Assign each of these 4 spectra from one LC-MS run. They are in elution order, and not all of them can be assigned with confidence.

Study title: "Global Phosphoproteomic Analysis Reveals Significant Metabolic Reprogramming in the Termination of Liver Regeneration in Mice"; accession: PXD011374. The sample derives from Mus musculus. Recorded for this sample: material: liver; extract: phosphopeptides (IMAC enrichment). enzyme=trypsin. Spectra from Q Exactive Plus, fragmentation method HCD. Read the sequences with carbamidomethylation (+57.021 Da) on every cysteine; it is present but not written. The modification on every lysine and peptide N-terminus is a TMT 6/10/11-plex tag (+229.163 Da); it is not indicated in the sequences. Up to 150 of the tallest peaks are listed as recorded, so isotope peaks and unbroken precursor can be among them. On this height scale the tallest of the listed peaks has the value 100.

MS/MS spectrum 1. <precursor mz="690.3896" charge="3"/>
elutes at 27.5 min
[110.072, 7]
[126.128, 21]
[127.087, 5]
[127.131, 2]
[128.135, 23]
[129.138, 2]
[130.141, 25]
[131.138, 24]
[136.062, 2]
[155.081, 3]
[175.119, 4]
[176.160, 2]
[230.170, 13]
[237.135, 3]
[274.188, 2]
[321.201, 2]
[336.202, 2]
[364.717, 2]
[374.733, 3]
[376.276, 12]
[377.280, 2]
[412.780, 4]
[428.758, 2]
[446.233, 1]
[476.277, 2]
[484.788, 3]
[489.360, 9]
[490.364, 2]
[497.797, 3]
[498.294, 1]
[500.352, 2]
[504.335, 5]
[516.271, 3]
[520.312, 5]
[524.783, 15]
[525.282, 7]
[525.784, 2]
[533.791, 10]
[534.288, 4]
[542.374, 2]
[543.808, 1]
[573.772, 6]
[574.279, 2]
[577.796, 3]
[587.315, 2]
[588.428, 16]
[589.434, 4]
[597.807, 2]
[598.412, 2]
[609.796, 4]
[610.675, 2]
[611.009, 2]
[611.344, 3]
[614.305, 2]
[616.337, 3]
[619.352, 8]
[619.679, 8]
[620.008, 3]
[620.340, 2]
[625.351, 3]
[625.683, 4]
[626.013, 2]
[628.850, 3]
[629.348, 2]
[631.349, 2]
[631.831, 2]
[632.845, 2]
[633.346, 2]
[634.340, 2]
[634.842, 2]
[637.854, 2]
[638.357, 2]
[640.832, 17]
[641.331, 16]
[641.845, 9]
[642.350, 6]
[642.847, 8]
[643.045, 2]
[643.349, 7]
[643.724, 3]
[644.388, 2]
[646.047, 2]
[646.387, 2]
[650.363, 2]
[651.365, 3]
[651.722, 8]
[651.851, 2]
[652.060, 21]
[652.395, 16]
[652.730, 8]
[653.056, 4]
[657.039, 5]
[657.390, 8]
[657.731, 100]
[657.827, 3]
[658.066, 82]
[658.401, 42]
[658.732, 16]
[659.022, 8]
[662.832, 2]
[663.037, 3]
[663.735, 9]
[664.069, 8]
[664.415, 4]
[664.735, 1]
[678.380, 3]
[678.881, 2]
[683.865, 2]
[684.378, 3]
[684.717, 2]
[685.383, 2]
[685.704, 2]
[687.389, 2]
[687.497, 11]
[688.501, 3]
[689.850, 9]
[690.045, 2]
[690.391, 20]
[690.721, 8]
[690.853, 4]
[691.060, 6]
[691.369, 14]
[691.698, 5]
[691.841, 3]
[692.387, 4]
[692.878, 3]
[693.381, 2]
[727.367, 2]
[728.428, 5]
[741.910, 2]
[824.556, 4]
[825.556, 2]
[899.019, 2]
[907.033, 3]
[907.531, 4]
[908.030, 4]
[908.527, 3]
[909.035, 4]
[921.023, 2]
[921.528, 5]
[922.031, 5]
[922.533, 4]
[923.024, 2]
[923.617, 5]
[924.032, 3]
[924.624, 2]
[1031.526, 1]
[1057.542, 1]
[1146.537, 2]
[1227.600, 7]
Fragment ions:
376.276  y1
489.360  y2
588.428  y3
687.497  y4
824.556  y5
412.780  y5^2+
923.617  y6
542.374  b2
1146.537  b7
573.772  b7^2+
374.733  b4-H3PO4^2+
524.783  b7-H3PO4^2+
1227.600  b8-H2O
614.305  b8-H2O^2+
692.387  b10-H3PO4^2+
741.910  b11-H3PO4^2+
657.731  precursor-H3PO4^3+
690.391  precursor^3+
237.135  internal VH
336.202  internal VHV
110.072  imm. H
230.170  tag ion
126.128  reporter
127.131  reporter
128.135  reporter
129.138  reporter
130.141  reporter
131.138  reporter
377.280  y1 M+1
490.364  y2 M+1
525.282  b7-H3PO4^2+ M+1
525.784  b7-H3PO4^2+ M+2
574.279  b7^2+ M+1
589.434  y3 M+1
658.066  precursor-H3PO4^3+ M+1
658.401  precursor-H3PO4^3+ M+2
658.732  precursor-H3PO4^3+ M+3
688.501  y4 M+1
690.721  precursor^3+ M+1
691.060  precursor^3+ M+2
825.556  y5 M+1
924.624  y6 M+1
What it could be:
1) RRHS(+79.97)GQDVHVVLK - secure
Chemical formula: C81[13C]8H152N27[15N]2O25P
Error: +0.4 ppm
Protein: NSFL1 cofactor p47 (Nsfl1c, Q9CZ44)
Species: Mus musculus
Neutral mass: 2068.147 Da

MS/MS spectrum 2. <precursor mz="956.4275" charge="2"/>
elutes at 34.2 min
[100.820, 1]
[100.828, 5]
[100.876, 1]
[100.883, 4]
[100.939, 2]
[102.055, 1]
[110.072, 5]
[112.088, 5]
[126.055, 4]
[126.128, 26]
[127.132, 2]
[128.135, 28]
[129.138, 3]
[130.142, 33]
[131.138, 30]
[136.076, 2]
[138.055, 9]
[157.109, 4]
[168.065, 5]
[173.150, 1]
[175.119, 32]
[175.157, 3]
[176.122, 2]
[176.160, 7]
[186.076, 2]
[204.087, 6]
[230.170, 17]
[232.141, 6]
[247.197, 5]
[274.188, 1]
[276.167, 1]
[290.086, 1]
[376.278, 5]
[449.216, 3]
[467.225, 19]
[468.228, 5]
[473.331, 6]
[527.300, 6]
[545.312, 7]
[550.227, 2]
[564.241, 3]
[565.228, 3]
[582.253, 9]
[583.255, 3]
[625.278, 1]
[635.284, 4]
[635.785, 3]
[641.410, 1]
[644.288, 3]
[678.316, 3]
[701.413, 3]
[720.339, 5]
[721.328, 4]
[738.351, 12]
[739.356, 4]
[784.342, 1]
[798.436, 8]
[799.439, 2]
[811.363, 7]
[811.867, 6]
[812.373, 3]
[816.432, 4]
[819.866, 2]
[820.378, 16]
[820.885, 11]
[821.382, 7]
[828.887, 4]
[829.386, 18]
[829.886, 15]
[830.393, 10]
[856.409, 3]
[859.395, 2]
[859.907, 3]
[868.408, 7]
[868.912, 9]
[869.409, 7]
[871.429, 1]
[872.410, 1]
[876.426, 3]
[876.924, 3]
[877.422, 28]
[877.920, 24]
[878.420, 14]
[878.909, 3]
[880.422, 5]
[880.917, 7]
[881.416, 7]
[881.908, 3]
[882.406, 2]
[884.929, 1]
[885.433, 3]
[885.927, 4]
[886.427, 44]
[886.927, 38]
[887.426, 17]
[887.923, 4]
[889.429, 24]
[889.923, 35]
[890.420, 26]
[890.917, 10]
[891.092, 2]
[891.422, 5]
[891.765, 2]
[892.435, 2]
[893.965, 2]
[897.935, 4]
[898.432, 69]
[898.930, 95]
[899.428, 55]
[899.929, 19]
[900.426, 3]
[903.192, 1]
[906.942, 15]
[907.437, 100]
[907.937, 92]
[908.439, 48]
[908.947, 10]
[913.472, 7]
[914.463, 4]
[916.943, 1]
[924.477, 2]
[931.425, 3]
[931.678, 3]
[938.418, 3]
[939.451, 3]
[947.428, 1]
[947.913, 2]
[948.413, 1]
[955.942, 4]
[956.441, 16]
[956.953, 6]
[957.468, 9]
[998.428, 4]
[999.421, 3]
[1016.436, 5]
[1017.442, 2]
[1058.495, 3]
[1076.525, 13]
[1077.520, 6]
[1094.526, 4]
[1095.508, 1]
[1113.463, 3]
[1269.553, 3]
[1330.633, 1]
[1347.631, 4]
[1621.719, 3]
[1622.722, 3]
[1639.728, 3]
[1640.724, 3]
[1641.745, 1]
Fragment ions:
175.119  y1
467.225  y3
582.253  y4
738.351  y5
1016.436  y7
644.288  y9^2+
625.278  b3
157.109  y1-H2O
449.216  y3-H2O
564.241  y4-H2O
565.228  y4-NH3
720.339  y5-H2O
721.328  y5-NH3
998.428  y7-H2O
1113.463  y8-H2O
1269.553  y9-H2O
635.284  y9-H2O^2+
527.300  b3-H3PO4
798.436  b5-H3PO4
1076.525  b7-H3PO4
1347.631  b9-H3PO4
1639.728  b11-H3PO4
820.378  b11-H3PO4^2+
907.437  precursor-H3PO4^2+
947.428  precursor-H2O^2+
947.913  precursor-NH3^2+
550.227  internal DRDY
102.055  imm. E
112.088  imm. R-NH3
136.076  imm. Y
230.170  tag ion
126.128  reporter
127.132  reporter
128.135  reporter
129.138  reporter
130.142  reporter
131.138  reporter
176.122  y1 M+1
468.228  y3 M+1
583.255  y4 M+1
635.785  y9-H2O^2+ M+1
739.356  y5 M+1
799.439  b5-H3PO4 M+1
820.885  b11-H3PO4^2+ M+1
821.382  b11-H3PO4^2+ M+2
907.937  precursor-H3PO4^2+ M+1
908.439  precursor-H3PO4^2+ M+2
908.947  precursor-H3PO4^2+ M+3
948.413  precursor-NH3^2+ M+1
1017.442  y7 M+1
1077.520  b7-H3PO4 M+1
1640.724  b11-H3PO4 M+1
What it could be:
1) S(+79.97)IDRDYDRDYER - secure
Chemical formula: C74[13C]4H120N22[15N]O31P
Error: +2.2 ppm
Protein: Tight junction protein 2 (Tjp2, Q9Z0U1)
Species: Mus musculus
Neutral mass: 1910.840 Da

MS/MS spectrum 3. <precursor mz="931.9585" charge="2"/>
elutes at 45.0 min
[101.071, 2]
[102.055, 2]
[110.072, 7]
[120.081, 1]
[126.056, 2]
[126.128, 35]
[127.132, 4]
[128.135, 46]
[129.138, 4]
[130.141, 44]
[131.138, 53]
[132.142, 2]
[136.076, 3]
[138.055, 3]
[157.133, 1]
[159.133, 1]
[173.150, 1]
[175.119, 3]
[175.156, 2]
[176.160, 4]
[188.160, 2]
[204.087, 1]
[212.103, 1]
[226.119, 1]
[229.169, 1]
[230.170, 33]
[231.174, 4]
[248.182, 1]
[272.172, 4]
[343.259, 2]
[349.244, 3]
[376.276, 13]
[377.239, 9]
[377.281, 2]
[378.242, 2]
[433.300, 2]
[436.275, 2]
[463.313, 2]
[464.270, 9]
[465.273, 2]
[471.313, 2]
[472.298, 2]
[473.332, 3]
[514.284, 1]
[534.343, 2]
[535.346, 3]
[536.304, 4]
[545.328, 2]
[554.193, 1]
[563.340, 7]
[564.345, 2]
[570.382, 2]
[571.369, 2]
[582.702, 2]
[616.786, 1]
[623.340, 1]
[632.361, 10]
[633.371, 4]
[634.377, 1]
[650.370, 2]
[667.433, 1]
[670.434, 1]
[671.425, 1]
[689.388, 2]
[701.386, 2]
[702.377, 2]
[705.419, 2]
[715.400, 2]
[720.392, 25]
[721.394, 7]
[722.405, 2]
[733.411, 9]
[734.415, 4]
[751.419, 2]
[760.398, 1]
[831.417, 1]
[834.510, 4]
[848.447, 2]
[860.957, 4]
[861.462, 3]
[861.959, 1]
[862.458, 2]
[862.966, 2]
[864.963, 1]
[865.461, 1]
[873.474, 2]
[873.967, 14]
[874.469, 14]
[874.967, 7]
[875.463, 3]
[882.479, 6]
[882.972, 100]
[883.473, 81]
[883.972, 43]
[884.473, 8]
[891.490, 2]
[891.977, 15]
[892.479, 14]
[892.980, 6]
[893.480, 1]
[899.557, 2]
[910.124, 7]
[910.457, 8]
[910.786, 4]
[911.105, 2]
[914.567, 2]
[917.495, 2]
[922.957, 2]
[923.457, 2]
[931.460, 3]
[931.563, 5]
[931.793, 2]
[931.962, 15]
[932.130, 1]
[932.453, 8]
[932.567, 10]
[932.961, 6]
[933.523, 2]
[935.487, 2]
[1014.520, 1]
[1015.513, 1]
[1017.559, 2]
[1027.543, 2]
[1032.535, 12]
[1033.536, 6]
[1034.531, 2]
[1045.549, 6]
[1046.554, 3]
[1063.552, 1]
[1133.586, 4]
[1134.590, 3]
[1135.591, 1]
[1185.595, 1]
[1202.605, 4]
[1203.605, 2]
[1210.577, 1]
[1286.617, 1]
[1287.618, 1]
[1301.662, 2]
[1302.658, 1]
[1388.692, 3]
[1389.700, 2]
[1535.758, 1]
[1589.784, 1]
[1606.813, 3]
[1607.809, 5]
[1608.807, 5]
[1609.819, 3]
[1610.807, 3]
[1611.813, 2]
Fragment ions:
376.276  y1
536.304  y2
623.340  y3
720.392  y4
848.447  y5
935.487  y6
1032.535  y7
1133.586  y8
377.239  b1
464.270  b2
563.340  b3
702.377  y4-H2O
831.417  y5-NH3
1014.520  y7-H2O
1202.605  y9-H3PO4
1301.662  y10-H3PO4
1388.692  y11-H3PO4
545.328  b3-H2O
632.361  b4-H3PO4
733.411  b5-H3PO4
917.495  b7-H3PO4
1045.549  b8-H3PO4
349.244  a1
436.275  a2
535.346  a3
882.972  precursor-H3PO4^2+
922.957  precursor-H2O^2+
923.457  precursor-NH3^2+
931.962  precursor^2+
226.119  internal QP
101.071  imm. Q
120.081  imm. F
230.170  tag ion
126.128  reporter
127.132  reporter
128.135  reporter
129.138  reporter
130.141  reporter
131.138  reporter
132.142  reporter M+1
231.174  tag ion M+1
377.281  y1 M+1
378.242  b1 M+1
465.273  b2 M+1
564.345  b3 M+1
721.394  y4 M+1
734.415  b5-H3PO4 M+1
883.473  precursor-H3PO4^2+ M+1
883.972  precursor-H3PO4^2+ M+2
884.473  precursor-H3PO4^2+ M+3
1033.536  y7 M+1
1034.531  y7 M+2
1046.554  b8-H3PO4 M+1
1134.590  y8 M+1
1135.591  y8 M+2
1203.605  y9-H3PO4 M+1
1302.658  y10-H3PO4 M+1
1389.700  y11-H3PO4 M+1
What it could be:
1) FSVS(+79.97)TPSQPSCK - uncertain
2) FSVST(+79.97)PSQPSCK - uncertain
Protein: Transient receptor potential cation channel subfamily M member 7 (Trpm7, Q923J1)
Species: Mus musculus
Neutral mass: 1861.902 Da

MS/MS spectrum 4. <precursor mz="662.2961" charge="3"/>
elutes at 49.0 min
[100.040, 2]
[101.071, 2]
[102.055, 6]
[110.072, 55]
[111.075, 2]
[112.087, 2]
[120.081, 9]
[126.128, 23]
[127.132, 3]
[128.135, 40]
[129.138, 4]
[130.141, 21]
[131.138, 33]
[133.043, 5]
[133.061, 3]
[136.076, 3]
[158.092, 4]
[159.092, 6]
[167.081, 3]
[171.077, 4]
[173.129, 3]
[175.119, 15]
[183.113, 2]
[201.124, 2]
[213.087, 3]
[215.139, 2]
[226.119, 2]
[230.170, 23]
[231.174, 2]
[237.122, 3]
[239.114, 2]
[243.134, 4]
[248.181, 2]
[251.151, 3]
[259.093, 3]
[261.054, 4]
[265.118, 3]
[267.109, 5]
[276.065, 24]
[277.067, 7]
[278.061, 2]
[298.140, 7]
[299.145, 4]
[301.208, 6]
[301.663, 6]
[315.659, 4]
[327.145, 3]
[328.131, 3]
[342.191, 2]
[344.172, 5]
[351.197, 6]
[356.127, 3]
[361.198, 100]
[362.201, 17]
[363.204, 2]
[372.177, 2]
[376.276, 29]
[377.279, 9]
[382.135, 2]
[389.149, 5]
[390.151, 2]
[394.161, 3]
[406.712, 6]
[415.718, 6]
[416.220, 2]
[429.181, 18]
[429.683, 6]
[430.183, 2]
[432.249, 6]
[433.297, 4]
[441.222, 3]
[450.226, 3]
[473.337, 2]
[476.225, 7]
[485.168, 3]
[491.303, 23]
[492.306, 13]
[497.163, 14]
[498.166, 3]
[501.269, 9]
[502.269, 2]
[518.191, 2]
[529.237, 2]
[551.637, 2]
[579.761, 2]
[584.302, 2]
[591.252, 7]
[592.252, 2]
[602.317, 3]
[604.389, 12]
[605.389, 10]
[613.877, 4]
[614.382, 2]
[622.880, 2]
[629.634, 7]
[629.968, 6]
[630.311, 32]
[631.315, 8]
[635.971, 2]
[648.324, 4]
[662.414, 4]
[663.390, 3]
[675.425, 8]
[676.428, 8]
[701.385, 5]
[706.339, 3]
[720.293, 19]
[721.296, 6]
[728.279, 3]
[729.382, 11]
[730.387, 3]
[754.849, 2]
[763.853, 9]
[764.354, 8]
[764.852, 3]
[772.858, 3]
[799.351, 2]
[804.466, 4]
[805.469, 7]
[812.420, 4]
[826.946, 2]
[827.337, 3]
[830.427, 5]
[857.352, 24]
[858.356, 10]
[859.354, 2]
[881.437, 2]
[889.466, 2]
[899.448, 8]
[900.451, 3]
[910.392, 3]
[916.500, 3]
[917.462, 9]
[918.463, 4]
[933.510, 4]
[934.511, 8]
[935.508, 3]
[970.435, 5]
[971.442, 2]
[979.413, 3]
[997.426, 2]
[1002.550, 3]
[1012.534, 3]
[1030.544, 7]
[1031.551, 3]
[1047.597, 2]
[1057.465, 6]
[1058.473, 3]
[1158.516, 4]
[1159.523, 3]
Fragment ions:
175.119  y1
361.198  y2
476.225  y3
591.252  y4
720.293  y5
857.352  y6
429.181  y6^2+
970.435  y7
1057.465  y8
529.237  y8^2+
1158.516  y9
579.761  y9^2+
301.208  b1
432.249  b2
728.279  b4
158.092  y1-NH3
344.172  y2-NH3
501.269  b3-H3PO4
630.311  b4-H3PO4
729.382  b5-H3PO4
830.427  b6-H3PO4
910.392  b6-H2O
917.462  b7-H3PO4
997.426  b7-H2O
1030.544  b8-H3PO4
584.302  b9-H3PO4^2+
706.339  b11-H3PO4^2+
763.853  b12-H3PO4^2+
629.634  precursor-H3PO4^3+
173.129  internal VT-CO
183.113  internal VT-H2O
201.124  internal VT
239.114  internal HE-CO
251.151  internal LH
267.109  internal HE
382.135  internal HED
497.163  internal S(+79.97)EVT
102.055  imm. E
110.072  imm. H
112.087  imm. R-NH3
159.092  imm. W
230.170  tag ion
126.128  reporter
127.132  reporter
128.135  reporter
129.138  reporter
130.141  reporter
131.138  reporter
111.075  imm. H M+1
231.174  tag ion M+1
362.201  y2 M+1
363.204  y2 M+2
429.683  y6^2+ M+1
430.183  y6^2+ M+2
498.166  internal S(+79.97)EVT M+1
502.269  b3-H3PO4 M+1
592.252  y4 M+1
629.968  precursor-H3PO4^3+ M+1
631.315  b4-H3PO4 M+1
721.296  y5 M+1
730.387  b5-H3PO4 M+1
764.354  b12-H3PO4^2+ M+1
764.852  b12-H3PO4^2+ M+2
858.356  y6 M+1
859.354  y6 M+2
918.463  b7-H3PO4 M+1
971.442  y7 M+1
1031.551  b8-H3PO4 M+1
1058.473  y8 M+1
1159.523  y9 M+1
What it could be:
1) AMS(+79.97)EVTSLHEDDWR - secure
Chemical formula: C78[13C]4H127N21[15N]O31PS
Error: +3.2 ppm
Protein: Lipolysis-stimulated lipoprotein receptor (Lsr, Q99KG5)
Species: Mus musculus
Neutral mass: 1983.866 Da